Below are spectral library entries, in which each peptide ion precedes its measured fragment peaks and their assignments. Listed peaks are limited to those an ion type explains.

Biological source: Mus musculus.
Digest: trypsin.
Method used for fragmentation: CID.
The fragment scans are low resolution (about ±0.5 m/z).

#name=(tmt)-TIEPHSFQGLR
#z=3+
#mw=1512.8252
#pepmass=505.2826
M/Z	I(rel)	assignment
404.37	14	b5^2
422.82	4	y7^2
447.67	8	b6^2
462.32	28	y8-18^2
471.32	100	y8^2
473.28	4	y4
499.31	60	prec-18^3
521.12	3	b7^2
573.25	62	b3
574.22	11	b3 M+1
620.28	5	y5
621.31	2	y5 M+1
670.19	12	b4 or b10^2
707.25	18	y6
708.24	5	y6 M+1
ID confidence: confident, 99%

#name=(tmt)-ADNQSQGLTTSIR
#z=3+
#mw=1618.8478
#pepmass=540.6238
M/Z	I(rel)	assignment
288.11	3	y2
375.17	4	y3
437.10	9	b6^2
476.21	8	y4
522.25	20	b8^2
534.40	100	prec-18^3
572.70	9	b9^2
577.18	15	y5
690.40	2	y6
ID confidence: confident, 99%

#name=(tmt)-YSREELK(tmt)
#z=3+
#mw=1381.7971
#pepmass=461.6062
M/Z	I(rel)	assignment
318.76	29	b3^2
376.15	100	y1
377.14	12	y1 M+1
383.15	17	b4^2
393.06	9	b1
447.76	89	b5^2
452.04	39	y5^2 or a2
455.60	31	prec-18^3
480.17	9	b2
489.31	86	y2
490.36	13	y2 M+1
504.33	19	b6^2
618.11	19	y3
619.12	27	b3-17
620.19	7	b3-17 M+1
ID confidence: confident, 99%

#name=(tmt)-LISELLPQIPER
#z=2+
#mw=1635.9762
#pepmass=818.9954
M/Z	I(rel)	assignment
384.13	7	y3-17
401.16	17	y3
456.22	29	b2
543.22	8	b3
672.23	37	b4
739.15	89	y6
740.17	13	y6 M+1
785.28	56	b5
786.45	10	b5 M+1
810.11	54	prec-18^2
852.27	28	y7
898.32	100	b6
899.45	18	b6 M+1
965.39	30	y8
966.36	15	y8 M+1
1094.36	13	y9
1123.51	10	b8
1181.43	55	y10
1182.52	11	y10 M+1
1236.57	22	b9
1237.73	9	b9 M+1
1294.46	37	y11
1295.56	20	y11 M+1
1462.62	7	b11
ID confidence: confident, 99%